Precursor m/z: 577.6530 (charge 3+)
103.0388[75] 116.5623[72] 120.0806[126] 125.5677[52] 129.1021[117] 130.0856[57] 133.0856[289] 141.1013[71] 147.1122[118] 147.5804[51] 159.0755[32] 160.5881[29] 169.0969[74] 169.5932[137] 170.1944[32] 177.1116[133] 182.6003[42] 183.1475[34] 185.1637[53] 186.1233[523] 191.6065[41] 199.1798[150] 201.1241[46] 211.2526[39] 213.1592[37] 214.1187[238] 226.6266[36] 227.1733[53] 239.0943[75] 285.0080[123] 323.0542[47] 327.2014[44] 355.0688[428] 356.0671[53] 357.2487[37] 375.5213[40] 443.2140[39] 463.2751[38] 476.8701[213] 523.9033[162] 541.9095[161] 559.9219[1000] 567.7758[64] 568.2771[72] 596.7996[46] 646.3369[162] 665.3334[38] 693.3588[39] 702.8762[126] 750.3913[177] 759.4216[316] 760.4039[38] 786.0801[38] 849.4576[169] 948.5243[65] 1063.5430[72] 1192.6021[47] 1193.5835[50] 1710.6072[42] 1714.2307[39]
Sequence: NVLIVEDVVGTGRTMK, probability 0.99
Modified residues: none; Elemental formula: C74H131N21O24S; Error: -1.4 ppm; Neutral mass: 1729.937 Da
Annotation: [(147.1122, "y1"), (693.3588, "y6"), (750.3913, "y7"), (849.4576, "y8"), (948.5243, "y9"), (1063.5430, "y10"), (1192.6021, "y11"), (596.7996, "y11^2"), (646.3369, "y12^2"), (702.8762, "y13^2"), (759.4216, "y14^2"), (214.1187, "b2"), (327.2014, "b3"), (129.1021, "y1-18"), (130.0856, "y1-17"), (186.1233, "a2"), (443.2140, "internal VEDV")]

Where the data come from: organism=Homo sapiens. The sample: material: colorectal tissue, microdissected cells (FFPE); clinical group: normal mucosa. Enzyme used for proteolysis: trypsin. Note that fragmentation was by HCD.